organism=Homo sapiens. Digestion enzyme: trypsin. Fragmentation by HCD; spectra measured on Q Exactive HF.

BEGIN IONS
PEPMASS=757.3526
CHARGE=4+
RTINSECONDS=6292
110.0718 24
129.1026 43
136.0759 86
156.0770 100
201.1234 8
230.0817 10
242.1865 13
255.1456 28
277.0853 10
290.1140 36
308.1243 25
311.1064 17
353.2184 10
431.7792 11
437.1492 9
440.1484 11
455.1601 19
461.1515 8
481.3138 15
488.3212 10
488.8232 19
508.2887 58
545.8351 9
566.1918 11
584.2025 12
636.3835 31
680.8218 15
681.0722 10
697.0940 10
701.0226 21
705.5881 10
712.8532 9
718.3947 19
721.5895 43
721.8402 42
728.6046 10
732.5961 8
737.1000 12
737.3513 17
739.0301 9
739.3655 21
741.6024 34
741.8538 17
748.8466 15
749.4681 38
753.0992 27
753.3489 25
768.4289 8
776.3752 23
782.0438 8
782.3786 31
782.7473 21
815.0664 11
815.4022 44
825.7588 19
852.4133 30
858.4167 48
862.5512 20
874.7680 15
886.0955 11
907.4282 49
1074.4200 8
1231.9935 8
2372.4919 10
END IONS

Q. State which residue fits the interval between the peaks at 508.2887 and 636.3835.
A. The distance between the peaks is 128.0948, which fits the residue mass of lysine (K), 128.0950.

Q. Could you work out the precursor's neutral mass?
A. In daltons, 3025.381, from (m/z − 1.00728) × 4.

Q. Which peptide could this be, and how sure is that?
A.
1. GSYM(+15.99)EVEDNRS(+79.97)QVETDDLILKPGVVH (confidence 0.95)

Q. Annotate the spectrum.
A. 110.0718 (immonium H); 136.0759 (immonium Y); 156.0770 (y1); 242.1865 (int LK); 255.1456 (y2); 277.0853 (int M(+15.99)E); 290.1140 (b3-H2O); 308.1243 (b3); 311.1064 (int YM(+15.99)); 353.2184 (int PGVV); 431.7792 (y8++); 437.1492 (b4-H2O); 440.1484 (int YM(+15.99)E); 455.1601 (b4); 461.1515 (int ETDD); 488.3212 (y9++); 508.2887 (y5); 545.8351 (y10++); 566.1918 (b5-H2O); 584.2025 (b5); 636.3835 (y6); 718.3947 (y13++); 739.0301 (y19+++); 739.3655 (y19+++ iso1); 749.4681 (y7); 753.0992 (p-NH3++++); 753.3489 (p-NH3++++ iso1); 782.0438 (y20+++); 815.0664 (y21+++); 862.5512 (y8); 1074.4200 (b18-NH3++)

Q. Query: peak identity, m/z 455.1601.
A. m/z 455.1601 is due to b4, that is, the first 4 residues (GSYM), charge 1+.

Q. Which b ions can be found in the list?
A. b3, b4 and b5.